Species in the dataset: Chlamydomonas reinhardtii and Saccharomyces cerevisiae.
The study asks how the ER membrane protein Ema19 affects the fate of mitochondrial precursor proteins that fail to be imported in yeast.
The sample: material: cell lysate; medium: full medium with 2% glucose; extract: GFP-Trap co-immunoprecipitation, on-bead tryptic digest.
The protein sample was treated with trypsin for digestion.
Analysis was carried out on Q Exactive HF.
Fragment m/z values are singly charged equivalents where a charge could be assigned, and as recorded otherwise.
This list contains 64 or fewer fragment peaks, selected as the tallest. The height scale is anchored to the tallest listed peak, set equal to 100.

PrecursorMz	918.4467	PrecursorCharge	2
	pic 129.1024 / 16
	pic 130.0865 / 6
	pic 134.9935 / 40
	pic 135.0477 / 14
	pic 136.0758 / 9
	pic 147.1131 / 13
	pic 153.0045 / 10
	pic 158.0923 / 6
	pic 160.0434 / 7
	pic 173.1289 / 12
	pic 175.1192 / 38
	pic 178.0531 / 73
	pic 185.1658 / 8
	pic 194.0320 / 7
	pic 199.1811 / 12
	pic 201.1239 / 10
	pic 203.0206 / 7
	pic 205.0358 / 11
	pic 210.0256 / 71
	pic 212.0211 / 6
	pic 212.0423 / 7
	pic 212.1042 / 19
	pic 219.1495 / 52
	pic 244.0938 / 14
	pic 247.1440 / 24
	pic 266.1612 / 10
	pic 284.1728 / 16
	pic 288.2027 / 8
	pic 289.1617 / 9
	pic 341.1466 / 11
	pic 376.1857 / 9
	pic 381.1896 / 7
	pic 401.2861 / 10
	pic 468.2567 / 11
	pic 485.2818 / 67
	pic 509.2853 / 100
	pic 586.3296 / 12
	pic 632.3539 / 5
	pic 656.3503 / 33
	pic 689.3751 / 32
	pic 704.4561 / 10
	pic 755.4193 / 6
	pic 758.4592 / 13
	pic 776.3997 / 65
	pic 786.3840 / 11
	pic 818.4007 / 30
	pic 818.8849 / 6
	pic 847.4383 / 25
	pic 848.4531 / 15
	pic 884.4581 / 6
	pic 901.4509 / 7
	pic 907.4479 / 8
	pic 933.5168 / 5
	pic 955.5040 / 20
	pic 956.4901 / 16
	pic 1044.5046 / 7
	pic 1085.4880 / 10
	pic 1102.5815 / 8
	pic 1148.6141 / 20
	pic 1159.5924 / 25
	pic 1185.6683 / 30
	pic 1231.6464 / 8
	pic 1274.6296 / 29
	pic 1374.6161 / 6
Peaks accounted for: 175.1192 [y(1) +R]; 288.2027 [y(2) +I]; 401.2861 [y(3) +I]; 704.4561 [y(6) +GFV]; 933.5168 [y(8) +ND]; 1148.6141 [y(10) +SQ]; 818.4007 [y(14)++]; 201.1239 [b(2) +SL]; 158.0923 [y(1)-NH3]; 1231.6464 [y(11)-CH4SO]; 173.1289 [a(2)]
Rank 1: SLPNEM[Oxidation]SQNDGFVIIR
Match confidence: 90%
Next best: none
Theoretical neutral mass: 1834.8883 Da
Precursor mass error: -5.2 ppm
Cleavages seen: 7 of 15
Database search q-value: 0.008
From protein: DNA-directed RNA polymerase III subunit RPC1 (RPO31, P04051)
Protein positions: 640-655
Organism: Saccharomyces cerevisiae
Precursor neutral mass: 1834.879 Da